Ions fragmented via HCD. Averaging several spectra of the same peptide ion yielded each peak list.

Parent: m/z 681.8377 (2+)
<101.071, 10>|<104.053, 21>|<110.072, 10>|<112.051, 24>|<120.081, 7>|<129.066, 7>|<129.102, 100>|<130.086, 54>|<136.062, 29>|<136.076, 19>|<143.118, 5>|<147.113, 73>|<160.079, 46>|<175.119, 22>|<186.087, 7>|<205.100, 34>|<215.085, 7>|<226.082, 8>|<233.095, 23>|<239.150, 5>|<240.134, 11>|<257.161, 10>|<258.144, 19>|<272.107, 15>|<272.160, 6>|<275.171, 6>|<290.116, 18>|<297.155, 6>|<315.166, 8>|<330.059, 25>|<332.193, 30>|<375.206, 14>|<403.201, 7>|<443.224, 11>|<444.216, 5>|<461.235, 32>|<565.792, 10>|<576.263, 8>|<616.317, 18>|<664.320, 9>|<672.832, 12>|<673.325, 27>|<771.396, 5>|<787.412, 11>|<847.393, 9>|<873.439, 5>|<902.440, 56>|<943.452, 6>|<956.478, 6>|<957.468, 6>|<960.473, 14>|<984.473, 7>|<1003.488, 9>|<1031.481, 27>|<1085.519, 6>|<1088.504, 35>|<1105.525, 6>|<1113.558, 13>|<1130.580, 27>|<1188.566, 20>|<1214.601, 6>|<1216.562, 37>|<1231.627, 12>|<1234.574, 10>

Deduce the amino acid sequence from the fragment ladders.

In neutral form, the 2+ precursor at m/z 681.8377 has a mass of 1361.661 Da.

Beginning at water plus a proton (19.018), read the y ions from the C-terminus:
y1 147.113: +128.095 = K
y2 275.171: +128.058 = Q
y3 332.193: +57.022 = G
y4 461.235: +129.042 = E
y5 576.263: +115.028 = D
y7 847.393: +271.130 = possibly D + R (order not shown)
y8 960.473: +113.080 = L/I
y10 1130.580: +170.107 = possibly A + V, or G + L/I (order not shown)
y11 1231.627: +101.047 = T
The whole peptide (MH+) lies 131.04 above the last y ion, matching M

b ladder as read from the N-terminus, with a proton (1.007) as the base:
b2 233.095: +232.088 = possibly M + T (order not shown)
b3 290.116: +57.021 = G
b4 403.201: +113.085 = L/I
b 787.412: +384.211 = a gap (residues unknown)
b 902.440: +115.028 = D
b 1031.481: +129.041 = E
b 1088.504: +57.023 = G
b 1216.562: +128.058 = Q
Interval from the last b ion to the full peptide (MH+ less H2O): 128.10 = K

Combined: MTGLL{271.130}DEGQK. These steps give only the mass of each gap. I and L are not distinguished.

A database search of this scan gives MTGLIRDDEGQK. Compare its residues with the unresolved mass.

RD accounts for the 271.130 gap (calc. 271.128).
Peptide mass: 1361.661 Da (calculated).

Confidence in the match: confident, 99%
Labelled peaks: 129.102 (y1-H2O), 147.113 (y1), 902.440 (b8), 130.086 (y1-NH3), 1216.562 (b11), 1088.504 (b10), 205.100 (a2), 461.235 (y4), 332.193 (y3), 1130.580 (y10), 673.325 (prec-NH3^2+), 1031.481 (b9), 233.095 (b2), 104.053 (imm M), 1188.566 (a11), 258.144 (y2-NH3), 616.317 (y11^2+), 290.116 (b3), 272.107 (b3-H2O), 960.473 (y8), 375.206 (a4), 1113.558 (y10-NH3), 1231.627 (y11), 672.832 (prec-H2O^2+), 787.412 (b7), 443.224 (y4-H2O), 565.792 (y10^2+), 101.071 (imm Q), 257.161 (y2-H2O), 1003.488 (a9), 847.393 (y7), 576.263 (y5), 315.166 (y3-NH3), 186.087 (int GQ), 403.201 (b4), 215.085 (b2-H2O), 272.160 (int TGL), 943.452 (y8-NH3), 1214.601 (y11-NH3), 275.171 (y2)